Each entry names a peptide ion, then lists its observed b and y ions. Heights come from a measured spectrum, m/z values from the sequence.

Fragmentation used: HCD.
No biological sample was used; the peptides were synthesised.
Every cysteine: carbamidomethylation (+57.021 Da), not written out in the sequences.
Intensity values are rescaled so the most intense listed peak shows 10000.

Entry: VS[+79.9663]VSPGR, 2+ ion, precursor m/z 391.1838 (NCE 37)
175.12 <4399> <y1>
208.62 <700> <y4++>
232.14 <1000> <y2>
267.07 <500> <b2>
329.19 <8501> <y3>
416.23 <10000> <y4>
515.29 <3999> <y5>
682.29 <100> <y6>

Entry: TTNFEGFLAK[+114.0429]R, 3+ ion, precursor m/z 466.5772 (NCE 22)
203.10 <3101> <b2>
244.65 <800> <y3++>
301.19 <3000> <y4++>
317.15 <300> <b3>
374.73 <700> <y5++>
403.24 <800> <y6++>
417.26 <2500> <y2>
464.21 <400> <b4>
467.76 <600> <y7++>
488.29 <10000> <y3>
541.29 <2000> <y8++>
593.26 <400> <b5>
598.31 <6499> <y9++>
601.38 <5298> <y4>
648.84 <1899> <y10++>
650.28 <1700> <b6>
748.45 <700> <y5>
797.35 <2100> <b7>
805.47 <2200> <y6>
910.43 <300> <b8>
934.51 <1600> <y7>

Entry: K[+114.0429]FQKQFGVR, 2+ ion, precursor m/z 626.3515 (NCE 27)
175.12 <3301> <y1>
331.21 <1801> <y3>
390.21 <1801> <b2>
478.28 <3101> <y4>
518.27 <3101> <b3>
606.34 <4399> <y5>
646.37 <2700> <b4>
734.43 <4500> <y6>
862.49 <10000> <y7>
921.49 <1700> <b6>
1009.56 <4099> <y8>
1077.58 <1899> <b8>

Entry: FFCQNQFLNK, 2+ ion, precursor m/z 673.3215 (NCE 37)
147.11 <3401> <y1>
261.16 <10000> <y2>
295.14 <2900> <b2>
374.24 <4299> <y3>
455.17 <1500> <b3>
521.31 <4199> <y4>
526.25 <200> <y8++>
583.23 <300> <b4>
649.37 <900> <y5>
697.28 <400> <b5>
763.41 <2500> <y6>
825.33 <300> <b6>
891.47 <1100> <y7>
1051.50 <2000> <y8>
1198.57 <100> <y9>

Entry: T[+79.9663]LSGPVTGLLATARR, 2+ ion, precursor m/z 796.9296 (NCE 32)
175.12 <1801> <y1>
429.27 <400> <y8++>
479.79 <600> <y9++>
574.34 <500> <y5>
577.85 <1400> <y11++>
606.36 <2600> <y12++>
649.88 <3601> <y13++>
687.43 <400> <y6>
706.42 <10000> <y14++>
857.53 <800> <y8>
958.58 <600> <y9>